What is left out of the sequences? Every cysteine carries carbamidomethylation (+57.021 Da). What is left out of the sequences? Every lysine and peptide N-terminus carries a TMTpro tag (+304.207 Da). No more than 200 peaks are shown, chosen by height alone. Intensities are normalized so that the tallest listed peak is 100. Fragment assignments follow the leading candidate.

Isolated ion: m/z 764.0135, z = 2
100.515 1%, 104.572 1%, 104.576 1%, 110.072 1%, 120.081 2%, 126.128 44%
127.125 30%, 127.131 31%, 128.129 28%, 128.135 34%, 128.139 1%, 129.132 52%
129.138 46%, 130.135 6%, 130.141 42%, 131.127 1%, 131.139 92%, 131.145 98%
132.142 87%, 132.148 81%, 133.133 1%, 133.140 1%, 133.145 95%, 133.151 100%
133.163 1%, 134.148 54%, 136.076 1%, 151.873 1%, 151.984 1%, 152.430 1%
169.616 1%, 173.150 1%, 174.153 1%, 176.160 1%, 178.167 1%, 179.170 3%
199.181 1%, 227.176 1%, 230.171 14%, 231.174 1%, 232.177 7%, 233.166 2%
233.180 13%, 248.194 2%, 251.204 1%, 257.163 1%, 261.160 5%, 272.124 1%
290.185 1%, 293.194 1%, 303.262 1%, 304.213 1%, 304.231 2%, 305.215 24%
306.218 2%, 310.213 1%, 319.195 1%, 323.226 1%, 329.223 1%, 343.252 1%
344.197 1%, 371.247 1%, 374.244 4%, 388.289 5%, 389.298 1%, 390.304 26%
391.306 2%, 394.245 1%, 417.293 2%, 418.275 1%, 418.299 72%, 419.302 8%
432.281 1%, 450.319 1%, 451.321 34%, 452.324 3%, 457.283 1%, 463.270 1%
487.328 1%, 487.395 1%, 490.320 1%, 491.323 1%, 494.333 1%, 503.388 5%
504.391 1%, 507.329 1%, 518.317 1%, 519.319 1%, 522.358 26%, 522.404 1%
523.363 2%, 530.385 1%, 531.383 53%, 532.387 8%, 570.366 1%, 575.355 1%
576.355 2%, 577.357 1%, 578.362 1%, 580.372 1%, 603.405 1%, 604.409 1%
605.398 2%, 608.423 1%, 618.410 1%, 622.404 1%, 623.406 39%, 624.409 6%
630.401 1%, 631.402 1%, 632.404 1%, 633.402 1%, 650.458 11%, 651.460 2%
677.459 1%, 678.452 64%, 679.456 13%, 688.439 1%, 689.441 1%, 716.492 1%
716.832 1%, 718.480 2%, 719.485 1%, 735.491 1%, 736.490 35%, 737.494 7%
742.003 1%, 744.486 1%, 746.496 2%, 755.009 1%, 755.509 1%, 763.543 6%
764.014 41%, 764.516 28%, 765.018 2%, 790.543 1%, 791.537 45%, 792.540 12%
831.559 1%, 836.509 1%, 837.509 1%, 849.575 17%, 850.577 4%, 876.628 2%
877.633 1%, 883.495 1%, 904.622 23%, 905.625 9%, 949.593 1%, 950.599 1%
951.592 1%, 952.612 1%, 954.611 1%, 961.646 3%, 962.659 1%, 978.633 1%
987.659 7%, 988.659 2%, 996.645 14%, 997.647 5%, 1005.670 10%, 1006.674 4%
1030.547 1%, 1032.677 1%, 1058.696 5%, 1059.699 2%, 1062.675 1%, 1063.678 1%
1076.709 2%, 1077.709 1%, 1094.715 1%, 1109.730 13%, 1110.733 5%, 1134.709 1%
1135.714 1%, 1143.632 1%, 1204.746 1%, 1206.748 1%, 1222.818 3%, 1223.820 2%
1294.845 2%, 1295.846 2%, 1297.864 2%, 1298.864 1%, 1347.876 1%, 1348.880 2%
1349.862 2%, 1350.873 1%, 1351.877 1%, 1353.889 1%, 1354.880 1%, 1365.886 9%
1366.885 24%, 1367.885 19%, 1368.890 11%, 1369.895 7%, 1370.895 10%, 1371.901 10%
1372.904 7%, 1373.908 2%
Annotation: 120.081 is imm F, 126.128 is tag reporter, 127.125 is tag reporter, 127.131 is tag reporter, 128.129 is tag reporter, 128.135 is tag reporter, 128.139 is tag reporter, 129.132 is tag reporter, 129.138 is tag reporter, 130.135 is tag reporter, 130.141 is tag reporter, 131.139 is tag reporter, 131.145 is tag reporter, 132.142 is tag reporter, 132.148 is tag reporter, 133.140 is tag reporter, 133.145 is tag reporter, 133.151 is tag reporter, 134.148 is tag reporter, 199.181 is int IL-CO, 227.176 is int IL, 233.166 is int LF-CO, 261.160 is int LF, 305.215 is intact tag, 306.218 is intact tag isotope, 374.244 is int LFI, 390.304 is a1, 391.306 is a1 isotope, 418.299 is b1, 419.302 is b1 isotope, 451.321 is y1, 452.324 is y1 isotope, 487.328 is int LFIL, 503.388 is a2, 504.391 is a2 isotope, 522.358 is y2, 523.363 is y2 isotope, 531.383 is b2, 532.387 is b2 isotope, 605.398 is y3-H2O, 623.406 is y3, 624.409 is y3 isotope, 650.458 is a3, 651.460 is a3 isotope, 678.452 is b3, 679.456 is b3 isotope, 718.480 is y4-H2O, 719.485 is y4-H2O isotope, 736.490 is y4, 737.494 is y4 isotope, 755.009 is parent-H2O++, 755.509 is parent-H2O++ isotope, 763.543 is a4, 764.014 is parent++, 764.516 is parent++ isotope, 765.018 is parent++ 2nd isotope, 791.537 is b4, 792.540 is b4 isotope, 831.559 is y5-H2O, 849.575 is y5, 850.577 is y5 isotope, 876.628 is a5, 877.633 is a5 isotope, 904.622 is b5, 905.625 is b5 isotope, 978.633 is y6-H2O, 987.659 is b6-H2O, 988.659 is b6-H2O isotope, 996.645 is y6, 997.647 is y6 isotope, 1005.670 is b6, 1006.674 is b6 isotope, 1058.696 is b7-H2O, 1059.699 is b7-H2O isotope, 1076.709 is b7, 1077.709 is b7 isotope, 1109.730 is y7, 1110.733 is y7 isotope
Top candidate: LLFILTAK (99%)
Modifications: only the fixed ones
Formula: C62[13C]14H129N11[15N]4O16
Calculated mass: 1526.0093 Da
Matched intensity: 87%
Measured neutral mass: 1526.012 Da
Cleavage: one end was not made by the enzyme

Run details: Taxonomy: Homo sapiens. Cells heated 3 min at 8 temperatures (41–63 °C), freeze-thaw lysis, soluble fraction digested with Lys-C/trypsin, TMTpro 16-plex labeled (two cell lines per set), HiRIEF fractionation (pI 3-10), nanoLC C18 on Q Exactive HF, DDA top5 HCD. Peptides were generated by digestion with trypsin. Measured on Q Exactive HF (HCD).